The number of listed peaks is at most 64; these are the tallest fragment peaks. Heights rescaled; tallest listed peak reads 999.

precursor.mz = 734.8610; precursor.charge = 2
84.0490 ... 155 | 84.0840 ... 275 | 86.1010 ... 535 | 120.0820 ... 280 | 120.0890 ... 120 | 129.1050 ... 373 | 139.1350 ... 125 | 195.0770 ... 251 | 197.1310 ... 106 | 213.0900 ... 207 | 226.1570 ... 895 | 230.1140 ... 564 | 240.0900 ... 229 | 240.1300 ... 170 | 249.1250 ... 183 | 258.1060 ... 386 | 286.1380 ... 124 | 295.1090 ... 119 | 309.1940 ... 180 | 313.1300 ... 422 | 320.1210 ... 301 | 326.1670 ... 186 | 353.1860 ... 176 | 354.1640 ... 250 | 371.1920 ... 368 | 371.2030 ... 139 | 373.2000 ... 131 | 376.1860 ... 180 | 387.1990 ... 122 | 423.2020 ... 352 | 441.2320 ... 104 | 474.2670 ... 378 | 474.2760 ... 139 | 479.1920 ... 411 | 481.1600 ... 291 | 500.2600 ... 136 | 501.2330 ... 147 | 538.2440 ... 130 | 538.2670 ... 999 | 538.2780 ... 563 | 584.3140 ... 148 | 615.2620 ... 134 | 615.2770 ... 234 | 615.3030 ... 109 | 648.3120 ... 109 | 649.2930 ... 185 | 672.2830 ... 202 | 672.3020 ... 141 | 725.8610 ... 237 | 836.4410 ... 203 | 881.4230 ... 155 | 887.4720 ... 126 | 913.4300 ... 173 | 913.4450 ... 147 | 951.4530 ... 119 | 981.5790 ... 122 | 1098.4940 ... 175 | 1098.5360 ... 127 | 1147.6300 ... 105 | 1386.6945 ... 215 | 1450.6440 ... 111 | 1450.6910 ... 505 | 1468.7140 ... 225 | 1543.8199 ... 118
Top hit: QEIFDGIQPKM(ox)F, probability 0.90
Modified residues: oxidation on M11 | Formula: C67H101N15O20S | Precursor mass error: +0.4 ppm | Matched intensity: 43% | Bonds covered: 5 of 11 | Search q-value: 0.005
Ions assigned: [(538.2670, "y4"), (230.1140, "a2"), (258.1060, "b2"), (474.2670, "y4-CH4SO"), (371.1920, "b3"), (423.2020, "y3-H2O"), (320.1210, "internal-FDG"), (120.0820, "F immonium"), (354.1640, "b3-NH3"), (725.8610, "precursor-H2O(2+)"), (615.2770, "b5-H2O"), (1468.7140, "precursor"), (836.4410, "y7"), (649.2930, "y5-NH3"), (249.1250, "y2-CH4SO"), (376.1860, "internal-IFD"), (353.1860, "b3-H2O"), (501.2330, "b4-NH3"), (913.4450, "b8-H2O"), (672.3020, "b6-H2O"), (500.2600, "b4-H2O"), (1098.5360, "y9"), (286.1380, "internal-DGI"), (295.1090, "y2-H2O"), (951.4530, "y8")]

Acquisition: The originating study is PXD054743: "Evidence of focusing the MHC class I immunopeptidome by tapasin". Sample source (organism): Homo sapiens. These are peptides measured without any protease digest. The spectra were recorded on TripleTOF 5600.